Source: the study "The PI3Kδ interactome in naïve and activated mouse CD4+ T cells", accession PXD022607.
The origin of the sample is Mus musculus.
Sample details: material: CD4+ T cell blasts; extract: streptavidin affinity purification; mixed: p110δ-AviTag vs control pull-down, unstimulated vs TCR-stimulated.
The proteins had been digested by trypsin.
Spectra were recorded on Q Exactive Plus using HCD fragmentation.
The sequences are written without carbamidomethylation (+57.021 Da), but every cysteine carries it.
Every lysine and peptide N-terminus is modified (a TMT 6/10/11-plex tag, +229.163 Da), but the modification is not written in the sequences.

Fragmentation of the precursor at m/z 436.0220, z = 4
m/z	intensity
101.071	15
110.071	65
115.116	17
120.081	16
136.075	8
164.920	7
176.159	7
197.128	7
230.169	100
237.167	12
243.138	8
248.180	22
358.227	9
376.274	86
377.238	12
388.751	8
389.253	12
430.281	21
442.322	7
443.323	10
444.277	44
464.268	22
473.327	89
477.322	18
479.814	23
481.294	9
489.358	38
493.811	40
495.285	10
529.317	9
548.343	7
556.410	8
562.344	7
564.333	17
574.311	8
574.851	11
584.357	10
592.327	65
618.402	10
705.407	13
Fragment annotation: 376.274 [y1 +K]; 489.358 [y2 +L]; 618.402 [y3 +E]; 444.277 [b3^2 +WNK]; 493.811 [b4^2 +V]; 562.344 [b5^2 +H]; 110.071 [imm H]; 230.169 [tag ion]
Peptide call: WNKVHELK
Assignment confidence: near certain, 99%
Alternative assignments: none found
Theoretical neutral mass: 1740.0655 Da
Error: -3.8 ppm
Share of listed intensity explained: 43%
Backbone bonds with an ion: 5 of 7
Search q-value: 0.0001
Order not shown by the fragments: W1-K3